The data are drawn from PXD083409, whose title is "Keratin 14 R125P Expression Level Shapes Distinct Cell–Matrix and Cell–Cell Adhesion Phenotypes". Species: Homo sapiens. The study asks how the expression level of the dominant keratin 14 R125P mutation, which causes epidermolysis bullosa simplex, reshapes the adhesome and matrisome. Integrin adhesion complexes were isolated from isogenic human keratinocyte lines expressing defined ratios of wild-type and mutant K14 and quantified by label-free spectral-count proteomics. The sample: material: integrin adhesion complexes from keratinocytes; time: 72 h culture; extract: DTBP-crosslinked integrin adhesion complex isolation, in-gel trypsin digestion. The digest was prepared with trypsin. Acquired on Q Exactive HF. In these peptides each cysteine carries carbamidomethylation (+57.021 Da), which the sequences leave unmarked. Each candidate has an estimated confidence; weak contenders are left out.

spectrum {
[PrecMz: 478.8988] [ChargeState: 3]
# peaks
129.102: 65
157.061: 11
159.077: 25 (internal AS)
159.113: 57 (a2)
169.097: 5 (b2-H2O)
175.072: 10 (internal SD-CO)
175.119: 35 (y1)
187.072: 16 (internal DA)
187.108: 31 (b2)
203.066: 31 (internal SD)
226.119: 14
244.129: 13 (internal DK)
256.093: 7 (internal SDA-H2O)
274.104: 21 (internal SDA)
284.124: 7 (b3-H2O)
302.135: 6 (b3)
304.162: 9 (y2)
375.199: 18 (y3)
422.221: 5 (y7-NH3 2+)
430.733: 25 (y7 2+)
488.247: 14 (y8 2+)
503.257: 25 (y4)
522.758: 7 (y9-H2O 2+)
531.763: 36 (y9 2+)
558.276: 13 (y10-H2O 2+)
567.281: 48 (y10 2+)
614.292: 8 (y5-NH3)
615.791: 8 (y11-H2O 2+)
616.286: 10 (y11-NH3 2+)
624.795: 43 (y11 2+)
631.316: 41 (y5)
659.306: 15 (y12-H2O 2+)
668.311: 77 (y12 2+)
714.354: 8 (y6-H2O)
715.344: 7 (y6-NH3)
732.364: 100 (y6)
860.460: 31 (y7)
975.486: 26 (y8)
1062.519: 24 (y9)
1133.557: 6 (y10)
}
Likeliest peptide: VSDASDKTQQAER
Conf.: 0.99
Other contenders: none found
Modified residues: none
Monoisotopic mass: 1433.6746 Da
Matched intensity: 91%
Protein match: Laminin subunit gamma-2 (LAMC2, Q13753)
Taxon: Homo sapiens
Precursor neutral mass: 1433.675 Da
Order not shown by the fragments: none